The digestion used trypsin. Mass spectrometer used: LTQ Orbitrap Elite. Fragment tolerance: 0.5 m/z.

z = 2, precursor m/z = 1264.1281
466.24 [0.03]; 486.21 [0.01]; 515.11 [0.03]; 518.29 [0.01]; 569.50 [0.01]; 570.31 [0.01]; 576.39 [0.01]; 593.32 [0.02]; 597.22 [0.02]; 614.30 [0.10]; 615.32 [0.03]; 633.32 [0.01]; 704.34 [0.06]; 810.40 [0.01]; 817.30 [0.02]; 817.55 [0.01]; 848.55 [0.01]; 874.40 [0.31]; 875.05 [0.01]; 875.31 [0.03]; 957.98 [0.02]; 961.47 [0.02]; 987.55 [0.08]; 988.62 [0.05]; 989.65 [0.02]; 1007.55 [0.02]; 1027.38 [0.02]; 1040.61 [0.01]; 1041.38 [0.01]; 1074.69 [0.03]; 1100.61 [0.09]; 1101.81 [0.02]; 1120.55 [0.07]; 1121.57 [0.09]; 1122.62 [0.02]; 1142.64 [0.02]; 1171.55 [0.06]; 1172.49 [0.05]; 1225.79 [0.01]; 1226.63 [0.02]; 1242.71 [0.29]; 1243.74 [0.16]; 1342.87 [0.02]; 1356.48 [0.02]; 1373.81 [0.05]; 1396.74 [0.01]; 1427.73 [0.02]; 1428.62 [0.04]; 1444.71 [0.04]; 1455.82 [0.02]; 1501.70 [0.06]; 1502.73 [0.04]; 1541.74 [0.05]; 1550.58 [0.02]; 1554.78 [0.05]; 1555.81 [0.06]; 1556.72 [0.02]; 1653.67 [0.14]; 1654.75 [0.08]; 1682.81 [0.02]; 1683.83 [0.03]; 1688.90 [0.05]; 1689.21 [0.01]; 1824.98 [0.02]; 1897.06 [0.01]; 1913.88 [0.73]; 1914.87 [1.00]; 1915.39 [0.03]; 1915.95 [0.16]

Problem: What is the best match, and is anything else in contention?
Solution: LMQAAVPEGEGAMAALIGLADEDVR
Assignment confidence: 99%

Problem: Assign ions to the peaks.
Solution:
| m/z | ion |
|---|---|
| 1914.87 | y19 isotope |
| 1913.88 | y19 |
| 874.40 | y8 |
| 1242.71 | y12 |
| 1243.74 | y12 isotope |
| 1653.67 | b17 |
| 614.30 | b6 |
| 1100.61 | y10 |
| 987.55 | y9 |
| 1654.75 | b17 isotope |
| 1501.70 | y15 |
| 1171.55 | y11 |
| 704.34 | y6 |
| 988.62 | y9 isotope |
| 1373.81 | y13 |
| 1172.49 | y11 isotope |
| 1502.73 | y15 isotope |
| 1444.71 | y14 |
| 515.11 | b5 |
| 1356.48 | b14 |
| 597.22 | b6-NH3 |
| 518.29 | y4 |

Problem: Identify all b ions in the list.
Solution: b5, b6, b14 and b17.

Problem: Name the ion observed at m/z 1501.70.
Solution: The peak at m/z 1501.70 is assigned to y15, which represents the last 15 residues (GAMAALIGLADEDVR), charge 1+.

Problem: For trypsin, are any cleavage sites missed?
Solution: No missed sites.